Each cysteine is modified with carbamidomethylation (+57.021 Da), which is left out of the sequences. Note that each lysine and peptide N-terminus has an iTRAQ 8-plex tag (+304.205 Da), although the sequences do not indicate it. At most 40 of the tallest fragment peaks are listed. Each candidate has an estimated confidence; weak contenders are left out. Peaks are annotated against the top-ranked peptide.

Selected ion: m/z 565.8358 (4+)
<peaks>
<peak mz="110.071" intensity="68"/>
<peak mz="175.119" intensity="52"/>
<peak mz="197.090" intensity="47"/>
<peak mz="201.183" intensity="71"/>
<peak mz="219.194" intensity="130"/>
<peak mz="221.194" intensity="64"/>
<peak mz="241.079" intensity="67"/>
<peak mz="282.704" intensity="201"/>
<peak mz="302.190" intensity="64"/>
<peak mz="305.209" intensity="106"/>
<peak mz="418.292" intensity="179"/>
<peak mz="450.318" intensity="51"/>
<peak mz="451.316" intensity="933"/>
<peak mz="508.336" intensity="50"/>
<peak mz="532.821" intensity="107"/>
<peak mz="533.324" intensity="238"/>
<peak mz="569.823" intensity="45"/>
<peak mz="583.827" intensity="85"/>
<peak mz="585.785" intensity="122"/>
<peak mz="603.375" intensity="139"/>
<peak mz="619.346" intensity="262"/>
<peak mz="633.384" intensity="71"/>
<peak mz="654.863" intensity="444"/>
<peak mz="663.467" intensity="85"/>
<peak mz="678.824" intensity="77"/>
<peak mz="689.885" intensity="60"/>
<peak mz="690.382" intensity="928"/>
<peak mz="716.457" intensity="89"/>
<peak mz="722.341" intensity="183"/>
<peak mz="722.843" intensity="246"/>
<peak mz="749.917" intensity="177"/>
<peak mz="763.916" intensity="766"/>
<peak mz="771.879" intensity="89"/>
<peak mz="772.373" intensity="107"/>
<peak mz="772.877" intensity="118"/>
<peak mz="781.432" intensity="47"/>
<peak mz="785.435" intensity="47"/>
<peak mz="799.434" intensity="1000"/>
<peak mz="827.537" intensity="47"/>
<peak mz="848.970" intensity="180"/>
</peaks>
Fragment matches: b13++ at 799.434; y1 at 451.316; b11++ at 690.382; b12++ at 763.916; b10++ at 654.863; b9++ at 619.346; y2++ at 282.704; b14++ at 848.970; b1 at 418.292; y3 at 663.467; b8++ at 583.827; b3 at 633.384; immonium H at 110.071
Assignment: LSQPLQ[+0.9840]GHAAAFAVLK
Certainty: high, 85%
Alternative assignments: LSQ[+0.9840]PLQGHAAAFAVLK, very low, 5%
The site of the modification is ambiguous.
Mods: deamidation on Q6 | Theoretical neutral mass: 2259.3201 Da | Backbone bonds with an ion: 10 of 15 | Species: Phaeodactylum tricornutum | Measured neutral mass: 2259.314 Da | Order taken from the database: S2-Q3, P4-H8

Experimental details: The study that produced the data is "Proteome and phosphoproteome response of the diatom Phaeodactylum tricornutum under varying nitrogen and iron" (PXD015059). The biological source of the sample is Phaeodactylum tricornutum. Sample details: material: cells. Peptides were produced with trypsin as the protease. The instrument used was LTQ Orbitrap Velos.